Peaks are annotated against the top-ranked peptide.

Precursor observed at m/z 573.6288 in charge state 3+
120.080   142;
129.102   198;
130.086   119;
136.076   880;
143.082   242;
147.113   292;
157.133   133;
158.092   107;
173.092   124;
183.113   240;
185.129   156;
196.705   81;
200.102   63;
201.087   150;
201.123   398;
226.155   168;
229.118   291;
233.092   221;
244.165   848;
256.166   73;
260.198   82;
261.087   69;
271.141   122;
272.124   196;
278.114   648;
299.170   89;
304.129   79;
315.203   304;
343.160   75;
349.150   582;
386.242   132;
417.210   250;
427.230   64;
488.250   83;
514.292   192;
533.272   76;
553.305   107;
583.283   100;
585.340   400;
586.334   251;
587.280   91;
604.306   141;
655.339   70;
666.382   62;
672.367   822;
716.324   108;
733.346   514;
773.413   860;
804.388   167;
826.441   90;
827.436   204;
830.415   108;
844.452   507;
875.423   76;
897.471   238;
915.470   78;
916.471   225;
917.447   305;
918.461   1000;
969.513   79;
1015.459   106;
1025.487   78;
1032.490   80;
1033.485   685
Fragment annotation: y1 +K = 147.113 | y2 +P = 244.165 | y3 +A = 315.203 | y4 +A = 386.242 | y5 +Q = 514.292 | y6 +A = 585.340 | y7 +S = 672.367 | y8 +T = 773.413 | y9 +A = 844.452 | b2 +YN = 278.114 | b3 +A = 349.150 | b5 +LA = 533.272 | b6 +A = 604.306 | b7 +E = 733.346 | b8 +A = 804.388 | b9 +A = 875.423 | y1-H2O = 129.102 | y1-NH3 = 130.086 | y2-H2O = 226.155 | y7-NH3 = 655.339 | y9-H2O = 826.441 | y9-NH3 = 827.436 | y10-H2O = 897.471 | y11-NH3 = 969.513 | b2-NH3 = 261.087 | b6-NH3 = 587.280 | b7-NH3 = 716.324 | internal AA = 143.082 | internal AL-CO = 157.133 | internal AT = 173.092 | internal AL = 185.129 | internal AQ = 200.102 | internal AE = 201.087 | internal ALA = 256.166 | internal AQA = 271.141 | internal AAE = 272.124 | internal NAL = 299.170 | internal AAEA = 343.160 | Y immonium = 136.076
Likeliest peptide: YNALAAEAAATSAQAAPK, confident
Modified residues: none; Formula: C74H119N21O26; Bonds covered: 15 of 17; Order taken from the database: Y1-N2, L4-A5

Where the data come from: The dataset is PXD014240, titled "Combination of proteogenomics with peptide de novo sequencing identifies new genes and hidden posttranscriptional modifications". Species: Sordaria macrospora. Proteins were digested with trypsin.